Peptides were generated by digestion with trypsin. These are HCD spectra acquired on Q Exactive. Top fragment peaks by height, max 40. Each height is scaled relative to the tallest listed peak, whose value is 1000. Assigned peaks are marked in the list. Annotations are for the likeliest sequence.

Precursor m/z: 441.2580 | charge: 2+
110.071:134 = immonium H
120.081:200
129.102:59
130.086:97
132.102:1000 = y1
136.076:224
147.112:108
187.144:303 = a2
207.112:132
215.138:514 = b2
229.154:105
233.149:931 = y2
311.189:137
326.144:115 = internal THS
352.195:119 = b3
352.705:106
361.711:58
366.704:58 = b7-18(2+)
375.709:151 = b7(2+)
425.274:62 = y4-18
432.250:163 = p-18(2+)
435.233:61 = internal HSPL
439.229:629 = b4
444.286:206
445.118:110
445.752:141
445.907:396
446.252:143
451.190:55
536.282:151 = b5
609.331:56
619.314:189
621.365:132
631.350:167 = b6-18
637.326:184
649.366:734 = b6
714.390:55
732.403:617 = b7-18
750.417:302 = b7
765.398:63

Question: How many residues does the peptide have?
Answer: Length: 8 residues.

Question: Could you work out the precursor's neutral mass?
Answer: In daltons, 880.501, from (m/z − 1.00728) × 2.

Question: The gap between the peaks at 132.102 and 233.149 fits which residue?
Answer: The gap is 101.047, which matches threonine (T), residue mass 101.048.

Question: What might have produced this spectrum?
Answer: ITHSPLTI
Estimated confidence: confident

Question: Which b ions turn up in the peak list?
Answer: b2, b3, b4, b5, b6 and b7.

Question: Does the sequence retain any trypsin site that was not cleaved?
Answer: The peptide contains none.

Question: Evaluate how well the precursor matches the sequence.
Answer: The expected m/z is 441.2582, making the error -0.4 ppm.

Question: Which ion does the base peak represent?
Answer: Identity of m/z 132.102: y1 - the last residue (I), charge 1+.